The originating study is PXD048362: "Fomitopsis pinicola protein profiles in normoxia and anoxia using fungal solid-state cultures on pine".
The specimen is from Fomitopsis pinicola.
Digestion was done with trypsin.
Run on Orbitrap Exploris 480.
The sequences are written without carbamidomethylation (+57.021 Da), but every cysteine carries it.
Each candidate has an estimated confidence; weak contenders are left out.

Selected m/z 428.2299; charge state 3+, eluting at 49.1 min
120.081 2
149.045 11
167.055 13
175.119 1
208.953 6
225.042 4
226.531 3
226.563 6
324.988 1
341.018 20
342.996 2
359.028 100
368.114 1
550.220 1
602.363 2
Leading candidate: HDDVTISLLNR
Reliability: 90%
Modified residues: none | Precursor mass error: +0.1 ppm | Matched intensity: 3% | Bond coverage: 3 of 10 | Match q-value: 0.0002 | Observed mass: 1281.668 Da | Order not fixed by the main ion series: H1-D3, V4-I6, S7-N10
Peaks accounted for:
120.081 2 (unknown)
149.045 11 (unknown)
167.055 13 (unknown)
175.119 1 (y1)
208.953 6 (unknown)
225.042 4 (unknown)
226.531 3 (unknown)
226.563 6 (unknown)
324.988 1 (unknown)
341.018 20 (unknown)
342.996 2 (unknown)
359.028 100 (unknown)
368.114 1 (b3)
550.220 1 (b5-H2O)
602.363 2 (y5)